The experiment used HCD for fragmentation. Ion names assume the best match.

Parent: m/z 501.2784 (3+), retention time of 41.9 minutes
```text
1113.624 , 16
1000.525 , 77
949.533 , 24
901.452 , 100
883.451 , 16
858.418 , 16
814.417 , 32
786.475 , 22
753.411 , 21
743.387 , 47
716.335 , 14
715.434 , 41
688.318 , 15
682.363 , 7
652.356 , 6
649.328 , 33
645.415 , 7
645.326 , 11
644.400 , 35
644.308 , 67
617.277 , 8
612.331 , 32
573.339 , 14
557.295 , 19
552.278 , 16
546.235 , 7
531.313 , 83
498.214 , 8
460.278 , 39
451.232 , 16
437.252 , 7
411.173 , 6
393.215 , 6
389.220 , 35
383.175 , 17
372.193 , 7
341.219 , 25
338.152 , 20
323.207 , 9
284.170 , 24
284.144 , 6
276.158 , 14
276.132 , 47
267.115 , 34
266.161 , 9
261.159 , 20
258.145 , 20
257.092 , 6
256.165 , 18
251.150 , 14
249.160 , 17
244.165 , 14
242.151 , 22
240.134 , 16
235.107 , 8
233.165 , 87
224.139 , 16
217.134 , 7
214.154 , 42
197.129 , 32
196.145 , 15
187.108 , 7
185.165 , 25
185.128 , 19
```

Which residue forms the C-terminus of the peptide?
Lysine [K].

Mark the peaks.
y2 (284.170), y4 (557.295), y5 (644.308), y6 (743.387), y6 2+ (372.193), y7 (814.417), y8 (901.452), y8 2+ (451.232), y9 (1000.525), y10 (1113.624), b2 (261.159), b3 (389.220), y2-H2O (266.161), y8-H2O (883.451), y11-H2O 2+ (612.331), a2 (233.165), int VSA-H2O (240.134), int VSA (258.145), int QIV (341.219), int SC[Carbamidomethyl]IH (498.214)

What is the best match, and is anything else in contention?
LFQIVSAVSC[Carbamidomethyl]IHK (prob. 0.99)